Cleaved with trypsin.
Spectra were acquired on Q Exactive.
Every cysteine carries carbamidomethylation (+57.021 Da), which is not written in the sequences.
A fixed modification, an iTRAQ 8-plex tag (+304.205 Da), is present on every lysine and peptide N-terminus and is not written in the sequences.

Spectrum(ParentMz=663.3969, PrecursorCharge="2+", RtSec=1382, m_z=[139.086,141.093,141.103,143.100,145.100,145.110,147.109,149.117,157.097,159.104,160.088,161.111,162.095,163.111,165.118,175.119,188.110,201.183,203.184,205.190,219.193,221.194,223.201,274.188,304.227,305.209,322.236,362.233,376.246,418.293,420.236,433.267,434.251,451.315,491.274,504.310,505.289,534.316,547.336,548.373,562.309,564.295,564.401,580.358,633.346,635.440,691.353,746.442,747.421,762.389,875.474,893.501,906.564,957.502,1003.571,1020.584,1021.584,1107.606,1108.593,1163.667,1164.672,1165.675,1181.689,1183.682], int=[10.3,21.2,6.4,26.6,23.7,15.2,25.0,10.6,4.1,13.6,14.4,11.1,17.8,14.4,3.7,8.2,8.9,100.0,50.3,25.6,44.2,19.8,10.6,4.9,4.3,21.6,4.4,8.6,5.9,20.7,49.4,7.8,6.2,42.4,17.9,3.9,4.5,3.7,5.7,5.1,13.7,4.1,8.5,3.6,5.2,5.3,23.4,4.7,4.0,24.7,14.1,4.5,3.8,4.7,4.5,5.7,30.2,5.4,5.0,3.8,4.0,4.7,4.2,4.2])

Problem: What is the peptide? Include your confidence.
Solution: DAAEAIK [0.99]

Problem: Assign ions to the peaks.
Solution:
* 420.236 = b(1)
* 451.315 = y(1)
* 762.389 = b(5)
* 691.353 = b(4)
* 305.209 = cleaved tag
* 491.274 = b(2)
* 875.474 = b(6)
* 562.309 = b(3)
* 564.401 = y(2)
* 635.440 = y(3)
* 906.564 = y(6)
* 534.316 = a(3)

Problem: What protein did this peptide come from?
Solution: Isocitrate dehydrogenase [NADP] cytoplasmic (IDH1, O75874), residues 59 to 65.

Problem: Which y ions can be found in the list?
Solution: y1, y2, y3 and y6.

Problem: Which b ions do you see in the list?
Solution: b1, b2, b3, b4, b5 and b6.